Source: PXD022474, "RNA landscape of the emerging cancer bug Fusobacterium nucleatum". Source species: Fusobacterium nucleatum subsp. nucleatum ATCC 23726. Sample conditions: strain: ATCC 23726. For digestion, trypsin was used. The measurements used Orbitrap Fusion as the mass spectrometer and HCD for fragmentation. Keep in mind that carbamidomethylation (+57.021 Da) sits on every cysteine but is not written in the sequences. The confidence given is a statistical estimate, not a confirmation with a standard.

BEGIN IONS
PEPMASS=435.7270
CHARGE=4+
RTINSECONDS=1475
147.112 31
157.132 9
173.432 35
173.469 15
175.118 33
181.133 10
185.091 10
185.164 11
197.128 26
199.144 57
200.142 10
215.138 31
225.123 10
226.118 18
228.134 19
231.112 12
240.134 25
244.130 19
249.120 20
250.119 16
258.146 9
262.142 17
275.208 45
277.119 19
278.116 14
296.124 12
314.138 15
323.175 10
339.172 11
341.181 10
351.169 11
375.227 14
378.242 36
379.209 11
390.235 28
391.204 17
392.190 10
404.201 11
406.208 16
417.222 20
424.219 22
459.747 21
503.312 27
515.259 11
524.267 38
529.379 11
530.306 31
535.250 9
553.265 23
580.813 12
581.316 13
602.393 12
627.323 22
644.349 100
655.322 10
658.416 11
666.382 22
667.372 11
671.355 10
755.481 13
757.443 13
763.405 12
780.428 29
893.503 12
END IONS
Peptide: EKPSEFEINYIDKK (confidence 0.99)
PTMs: none; Molecular formula: C79H122N18O26; Monoisotopic mass: 1738.8778 Da; Matched intensity: 23%; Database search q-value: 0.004; Protein match: ATPase AAA-type core domain-containing protein (HMPREF0397_1131, D5RD46); Organism: Fusobacterium nucleatum; Residues the ladder does not order: E1-K2, P3-E7
Ions assigned: y2 275.208 | y1 147.112 | y6 780.428 | y3 390.235 | y4 503.312 | b2-H2O 240.134 | b5-H2O 553.265 | y5 666.382 | b4-H2O 424.219 | y6-NH3 763.405 | y7 893.503 | b2 258.146